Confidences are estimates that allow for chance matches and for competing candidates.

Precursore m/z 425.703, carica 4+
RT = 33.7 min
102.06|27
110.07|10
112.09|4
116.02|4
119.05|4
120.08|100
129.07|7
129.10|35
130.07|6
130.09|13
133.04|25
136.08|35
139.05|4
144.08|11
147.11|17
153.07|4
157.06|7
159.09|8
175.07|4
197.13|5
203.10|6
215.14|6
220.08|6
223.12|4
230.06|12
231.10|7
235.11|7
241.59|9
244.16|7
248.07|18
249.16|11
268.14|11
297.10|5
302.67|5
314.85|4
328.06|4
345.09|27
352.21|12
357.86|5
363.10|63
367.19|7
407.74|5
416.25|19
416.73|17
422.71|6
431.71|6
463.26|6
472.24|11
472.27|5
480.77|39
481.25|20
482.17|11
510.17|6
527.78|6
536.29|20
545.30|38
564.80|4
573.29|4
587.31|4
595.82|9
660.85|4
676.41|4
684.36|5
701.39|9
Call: C[Carbamidomethyl]SDFTEEIC[Carbamidomethyl]RRVK
Conf.: confident
Share of listed intensity explained: 63% | Bond coverage: 7 of 12 | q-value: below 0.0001 | From protein: Isocitrate dehydrogenase [NAD] subunit alpha, mitochondrial (Idh3a, Q9D6R2) | Residues: 351-363 | Protein's organism: Mus musculus
Peaks accounted for: immonium E (102.06); immonium R-17 (112.09); immonium F (120.08); y1-18 (129.10); y1-17 (130.09); a1 (133.04); y1 (147.11); int(TE-28) (203.10); a2 (220.08); b2-18 (230.06); int(TE) (231.10); b2 (248.07); b3-18 (345.09); b3 (363.10); y6-17(2+) (407.74); y6(2+) (416.25); y7(2+) (480.77); a4 (482.17); b4 (510.17); y8-18(2+) (536.29); y8(2+) (545.30); y9-17(2+) (587.31); y9(2+) (595.82); y5-17 (701.39)

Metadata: Organism(s): Mus musculus. Sample details: fraction: SAX fraction pH 3. The proteins had been digested by trypsin. Fragmentation was done with HCD.